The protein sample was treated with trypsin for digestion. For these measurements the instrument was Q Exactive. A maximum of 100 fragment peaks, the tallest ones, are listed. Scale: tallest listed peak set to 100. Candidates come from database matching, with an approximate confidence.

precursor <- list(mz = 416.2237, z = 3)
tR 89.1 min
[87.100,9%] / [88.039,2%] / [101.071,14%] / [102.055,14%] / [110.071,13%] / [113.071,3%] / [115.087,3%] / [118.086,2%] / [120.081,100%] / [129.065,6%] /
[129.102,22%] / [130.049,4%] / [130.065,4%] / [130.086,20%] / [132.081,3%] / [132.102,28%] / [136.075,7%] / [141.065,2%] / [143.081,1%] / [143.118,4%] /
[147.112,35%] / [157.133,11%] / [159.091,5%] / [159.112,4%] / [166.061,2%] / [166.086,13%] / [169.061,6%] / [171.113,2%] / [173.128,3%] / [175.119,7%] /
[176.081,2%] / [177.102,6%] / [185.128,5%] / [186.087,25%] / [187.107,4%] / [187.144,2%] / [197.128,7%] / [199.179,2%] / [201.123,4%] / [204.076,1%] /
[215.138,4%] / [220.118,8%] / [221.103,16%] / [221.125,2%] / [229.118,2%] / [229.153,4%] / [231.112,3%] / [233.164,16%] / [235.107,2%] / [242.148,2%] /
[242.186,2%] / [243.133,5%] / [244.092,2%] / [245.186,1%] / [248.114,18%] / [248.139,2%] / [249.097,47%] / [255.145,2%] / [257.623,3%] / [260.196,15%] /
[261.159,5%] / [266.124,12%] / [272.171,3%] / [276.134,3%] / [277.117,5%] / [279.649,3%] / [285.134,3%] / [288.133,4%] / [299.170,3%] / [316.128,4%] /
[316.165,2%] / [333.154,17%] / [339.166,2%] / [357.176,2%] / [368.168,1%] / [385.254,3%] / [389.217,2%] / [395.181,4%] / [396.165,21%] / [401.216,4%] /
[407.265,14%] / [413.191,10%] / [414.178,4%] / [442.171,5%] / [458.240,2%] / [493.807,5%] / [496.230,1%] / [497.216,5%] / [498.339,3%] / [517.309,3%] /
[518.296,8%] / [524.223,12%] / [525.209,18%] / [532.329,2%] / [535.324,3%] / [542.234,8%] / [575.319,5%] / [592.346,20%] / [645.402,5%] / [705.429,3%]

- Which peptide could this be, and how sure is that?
  QHFELGQFLK
Match confidence: 0.99
Other contenders: none

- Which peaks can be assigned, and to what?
  101.071: a1, 102.055: immonium E, 110.071: immonium H, 120.081: immonium F, 129.102: y1-H2O, 130.086: y1-NH3, 143.118: LG-CO internal, 147.112: y1, 171.113: LG internal, 186.087: GQ internal, 215.138: EL-CO internal, 233.164: FL-CO internal, 242.186: y2-H2O, 243.133: EL internal, 248.114: b2-H2O, 248.139: QF-CO internal, 249.097: b2-NH3, 260.196: y2, 261.159: FL internal, 266.124: b2, 276.134: QF internal, 277.117: FE internal, 285.134: HF internal, 299.170: LGQ internal, 333.154: GQF internal, 389.217: QFL internal, 395.181: b3-H2O, 396.165: b3-NH3, 407.265: y3, 413.191: b3, 414.178: HFE internal, 517.309: y4-H2O, 518.296: y4-NH3, 524.223: b4-H2O, 525.209: b4-NH3, 535.324: y4, 542.234: b4, 575.319: y5-NH3, 592.346: y5, 705.429: y6